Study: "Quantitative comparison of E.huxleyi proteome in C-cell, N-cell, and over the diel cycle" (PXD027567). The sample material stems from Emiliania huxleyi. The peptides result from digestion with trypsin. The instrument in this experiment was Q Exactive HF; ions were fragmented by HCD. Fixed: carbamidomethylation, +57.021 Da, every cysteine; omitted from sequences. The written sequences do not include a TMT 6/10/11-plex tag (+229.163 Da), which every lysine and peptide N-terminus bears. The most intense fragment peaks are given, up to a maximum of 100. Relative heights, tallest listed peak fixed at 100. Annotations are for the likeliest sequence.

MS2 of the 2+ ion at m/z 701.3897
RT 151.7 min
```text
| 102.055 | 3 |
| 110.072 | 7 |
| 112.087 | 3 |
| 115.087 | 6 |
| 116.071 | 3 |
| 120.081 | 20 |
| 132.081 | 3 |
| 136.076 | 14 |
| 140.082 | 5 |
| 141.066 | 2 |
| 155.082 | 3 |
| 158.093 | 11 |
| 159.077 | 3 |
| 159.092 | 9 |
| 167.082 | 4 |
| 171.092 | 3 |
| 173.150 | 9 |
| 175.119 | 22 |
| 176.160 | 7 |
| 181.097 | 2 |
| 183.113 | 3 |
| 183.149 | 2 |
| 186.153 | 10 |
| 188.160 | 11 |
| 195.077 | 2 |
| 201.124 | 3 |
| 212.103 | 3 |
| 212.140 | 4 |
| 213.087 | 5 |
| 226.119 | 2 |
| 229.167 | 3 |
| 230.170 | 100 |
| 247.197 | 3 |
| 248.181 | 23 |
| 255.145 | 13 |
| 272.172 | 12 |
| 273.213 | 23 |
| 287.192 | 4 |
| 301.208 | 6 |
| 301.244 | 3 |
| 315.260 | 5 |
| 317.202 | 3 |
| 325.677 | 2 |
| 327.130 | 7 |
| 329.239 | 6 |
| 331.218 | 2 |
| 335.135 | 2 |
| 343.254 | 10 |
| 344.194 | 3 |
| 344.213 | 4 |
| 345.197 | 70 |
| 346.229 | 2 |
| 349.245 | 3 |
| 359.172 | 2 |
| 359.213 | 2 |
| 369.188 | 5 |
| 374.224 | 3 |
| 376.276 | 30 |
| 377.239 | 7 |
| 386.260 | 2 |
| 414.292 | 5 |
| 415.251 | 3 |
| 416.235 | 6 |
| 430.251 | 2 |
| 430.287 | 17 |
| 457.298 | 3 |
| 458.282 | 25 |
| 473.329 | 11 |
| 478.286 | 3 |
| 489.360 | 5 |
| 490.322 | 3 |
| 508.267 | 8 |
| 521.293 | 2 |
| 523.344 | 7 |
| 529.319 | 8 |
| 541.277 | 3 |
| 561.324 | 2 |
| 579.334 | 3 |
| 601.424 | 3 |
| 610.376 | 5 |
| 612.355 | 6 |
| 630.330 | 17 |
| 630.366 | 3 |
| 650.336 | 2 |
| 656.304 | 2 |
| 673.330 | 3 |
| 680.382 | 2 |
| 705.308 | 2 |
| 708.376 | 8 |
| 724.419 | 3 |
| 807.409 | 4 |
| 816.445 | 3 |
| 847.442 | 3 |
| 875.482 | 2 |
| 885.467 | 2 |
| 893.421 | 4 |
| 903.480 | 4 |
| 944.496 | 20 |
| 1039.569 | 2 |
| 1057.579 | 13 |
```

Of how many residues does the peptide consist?
11 residues.

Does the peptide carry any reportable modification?
Modifications to report: none.

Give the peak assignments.
y1 (175.119), y2 (272.172), y8 (847.442), y9 (944.496), y10 (1057.579), b1 (345.197), b2 (458.282), b4 (612.355), b6 (816.445), b7 (903.480), y1-NH3 (158.093), y2-NH3 (255.145), y3-NH3 (369.188), y10-H2O (1039.569), b7-H2O (885.467), a1 (317.202), a2 (430.287), a7 (875.482), int(PGFG) (359.172), R-NH3 immonium (112.087), F immonium (120.081), intact tag (230.170)

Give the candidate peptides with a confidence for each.
* DLPGFGSLNPR (prob. 99%)

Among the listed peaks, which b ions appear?
b1, b2, b4, b6 and b7.

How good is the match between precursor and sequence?
Calc. m/z 701.3880, error +2.4 ppm.